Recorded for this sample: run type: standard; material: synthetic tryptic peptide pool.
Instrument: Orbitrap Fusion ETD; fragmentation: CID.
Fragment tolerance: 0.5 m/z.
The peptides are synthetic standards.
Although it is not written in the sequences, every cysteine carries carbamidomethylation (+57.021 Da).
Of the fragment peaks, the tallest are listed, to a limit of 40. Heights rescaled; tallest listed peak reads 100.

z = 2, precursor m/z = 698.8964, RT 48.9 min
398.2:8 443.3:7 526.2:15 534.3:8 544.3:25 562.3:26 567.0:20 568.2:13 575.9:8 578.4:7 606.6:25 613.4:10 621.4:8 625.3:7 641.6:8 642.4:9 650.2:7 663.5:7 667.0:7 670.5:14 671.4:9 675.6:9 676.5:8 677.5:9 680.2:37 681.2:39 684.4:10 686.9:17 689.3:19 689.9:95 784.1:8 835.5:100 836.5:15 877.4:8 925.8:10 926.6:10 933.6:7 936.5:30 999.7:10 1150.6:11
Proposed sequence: VFTLTPGLAVHLE
Estimated probability: 0.99
Modified residues: none
Precursor error: +1.5 ppm
Cleavages seen: 6 of 12
Specificity: one end was not made by the enzyme
Residues the ladder does not order: V1-F2, T3-L4, P6-G7, L8-V10, H11-L12
Marked peaks:
y3 398.2
y6 681.2
y8 835.5
y9 936.5
y11 1150.6
y11 2+ 575.9
b5 562.3
b10 999.7
b12 2+ 625.3
y6-H2O 663.5
y11-H2O 2+ 567.0
b4-H2O 443.3
b5-H2O 544.3
a5 534.3
parent-H2O 2+ 689.9
y8 isotope 836.5